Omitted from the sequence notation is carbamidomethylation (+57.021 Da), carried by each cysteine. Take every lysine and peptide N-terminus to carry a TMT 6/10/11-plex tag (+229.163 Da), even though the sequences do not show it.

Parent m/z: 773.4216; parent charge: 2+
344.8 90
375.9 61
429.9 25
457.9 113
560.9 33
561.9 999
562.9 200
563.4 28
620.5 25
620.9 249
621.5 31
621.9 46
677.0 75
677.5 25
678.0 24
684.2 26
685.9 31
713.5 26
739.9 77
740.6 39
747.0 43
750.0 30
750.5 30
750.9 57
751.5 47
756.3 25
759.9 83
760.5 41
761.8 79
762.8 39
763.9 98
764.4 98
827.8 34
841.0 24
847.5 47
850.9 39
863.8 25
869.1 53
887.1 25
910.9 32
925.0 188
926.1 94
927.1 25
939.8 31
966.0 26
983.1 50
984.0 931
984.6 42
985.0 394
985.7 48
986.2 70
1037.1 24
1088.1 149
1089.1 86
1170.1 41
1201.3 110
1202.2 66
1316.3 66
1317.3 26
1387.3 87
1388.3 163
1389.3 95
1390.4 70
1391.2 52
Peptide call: N[Deamidated]LYFTDWK
Estimated confidence: 95%
Mods: deamidation on N1 | Molecular formula: C69[13C]8H110N12[15N]2O19 | Calculated monoisotopic mass: 1544.8281 Da | Precursor mass error: +0.4 ppm | Backbone bonds with an ion: 6 of 7 | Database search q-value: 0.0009 | From protein: Nidogen-1 (NID1, P14543) | Observed mass: 1544.829 Da | Order not fixed by the main ion series: F4-T5
Fragment annotation:
344.8 → b1
375.9 → y1
429.9 → a2
457.9 → b2
561.9 → y2
562.9 → y2 iso1
620.9 → b3
677.0 → y3
750.0 → b4-H2O
841.0 → a5
869.1 → b5
925.0 → y5
926.1 → y5 iso1
984.0 → b6
1088.1 → y6
1089.1 → y6 iso1
1170.1 → b7
1201.3 → y7
1202.2 → y7 iso1

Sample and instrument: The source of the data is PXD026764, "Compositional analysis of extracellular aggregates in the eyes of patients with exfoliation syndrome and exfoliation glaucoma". In terms of species, the sample is from Homo sapiens. Recorded for this sample: material: lens capsule; fraction: 29% acetonitrile elution step. enzyme=trypsin. Setup: Orbitrap Fusion, CID. Fragment m/z values are accurate only to about 0.5.